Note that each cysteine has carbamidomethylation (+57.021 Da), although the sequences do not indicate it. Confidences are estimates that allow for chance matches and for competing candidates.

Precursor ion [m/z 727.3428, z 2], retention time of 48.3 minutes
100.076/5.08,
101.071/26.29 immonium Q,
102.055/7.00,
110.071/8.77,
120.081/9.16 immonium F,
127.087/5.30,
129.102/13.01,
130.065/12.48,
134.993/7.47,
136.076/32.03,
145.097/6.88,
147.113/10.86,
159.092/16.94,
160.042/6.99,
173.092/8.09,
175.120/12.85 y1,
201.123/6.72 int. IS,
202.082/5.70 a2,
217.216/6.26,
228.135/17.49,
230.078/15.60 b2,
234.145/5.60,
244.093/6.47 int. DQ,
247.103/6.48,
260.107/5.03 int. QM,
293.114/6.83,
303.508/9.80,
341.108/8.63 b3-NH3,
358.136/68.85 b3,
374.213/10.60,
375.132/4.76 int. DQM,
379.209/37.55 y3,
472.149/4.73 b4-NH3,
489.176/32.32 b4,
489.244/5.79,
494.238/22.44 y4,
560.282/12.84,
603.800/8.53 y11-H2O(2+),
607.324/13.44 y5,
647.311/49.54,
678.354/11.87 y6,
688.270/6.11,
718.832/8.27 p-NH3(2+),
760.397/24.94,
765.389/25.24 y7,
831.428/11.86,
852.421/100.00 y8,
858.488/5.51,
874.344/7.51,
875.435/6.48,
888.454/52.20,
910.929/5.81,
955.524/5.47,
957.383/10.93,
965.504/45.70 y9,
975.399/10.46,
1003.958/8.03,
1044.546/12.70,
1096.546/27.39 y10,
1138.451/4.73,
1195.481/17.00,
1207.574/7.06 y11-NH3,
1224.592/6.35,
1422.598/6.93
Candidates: {"NDQMISSALN(+0.98)GFR": 0.99}
PTMs: deamidation on N10 | Molecular formula: C60H96N18O22S | Theoretical neutral mass: 1452.6667 Da | Error: +3.0 ppm | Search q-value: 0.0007 | Order not fixed by the main ion series: N1-D2, G11-F12

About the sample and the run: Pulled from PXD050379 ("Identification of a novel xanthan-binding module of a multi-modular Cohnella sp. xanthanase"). Derived from Cohnella sp. Recorded for this sample: strain: 56 VKM B-36720; genome: JAZDQE000000000; material: culture supernatant (secretome); extract: in-gel tryptic digest. Proteins were cut into peptides with trypsin. MS/MS on Q Exactive HF, fragmentation by HCD.